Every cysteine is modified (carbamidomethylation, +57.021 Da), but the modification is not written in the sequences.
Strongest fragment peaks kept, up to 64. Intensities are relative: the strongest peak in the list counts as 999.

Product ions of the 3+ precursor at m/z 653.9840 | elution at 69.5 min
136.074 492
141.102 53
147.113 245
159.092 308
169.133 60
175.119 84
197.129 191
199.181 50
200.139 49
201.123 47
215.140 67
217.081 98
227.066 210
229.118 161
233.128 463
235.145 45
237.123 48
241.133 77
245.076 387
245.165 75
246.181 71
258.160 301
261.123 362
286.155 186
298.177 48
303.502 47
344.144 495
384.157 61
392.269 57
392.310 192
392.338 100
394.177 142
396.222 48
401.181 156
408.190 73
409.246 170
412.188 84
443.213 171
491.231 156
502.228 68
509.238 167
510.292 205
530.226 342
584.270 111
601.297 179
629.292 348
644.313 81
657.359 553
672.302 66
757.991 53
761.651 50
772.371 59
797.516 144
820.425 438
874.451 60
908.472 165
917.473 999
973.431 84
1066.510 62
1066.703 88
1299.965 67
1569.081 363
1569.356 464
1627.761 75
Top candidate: WVDEVVEDAPYFTYVK [99%]
Modified residues: none | Explained intensity: 70% | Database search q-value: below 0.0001 | Species: Schistosoma mansoni
Peak labels: 136.07 [imm(Y)]; 147.11 [y1]; 159.09 [imm(W)]; 201.12 [int. EV-CO]; 217.08 [int. DE-CO]; 227.07 [int. DE-H2O]; 229.12 [int. EV]; 233.13 [int. PY-CO]; 245.08 [int. DE]; 246.18 [y2]; 258.16 [a2]; 261.12 [int. PY]; 286.16 [b2]; 344.14 [int. VDE]; 394.18 [int. YFT-H2O]; 401.18 [b3]; 408.19 [int. PYF]; 409.25 [y3]; 412.19 [int. YFT]; 443.21 [int. VDEV]; 502.23 [a4]; 509.24 [int. PYFT]; 510.29 [y4]; 530.23 [b4]; 601.30 [a5]; 629.29 [b5]; 657.36 [y5]; 672.30 [int. PYFTY]; 820.43 [y6]; 917.47 [y7]

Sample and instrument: The sample is from Schistosoma mansoni. The protease used was trypsin.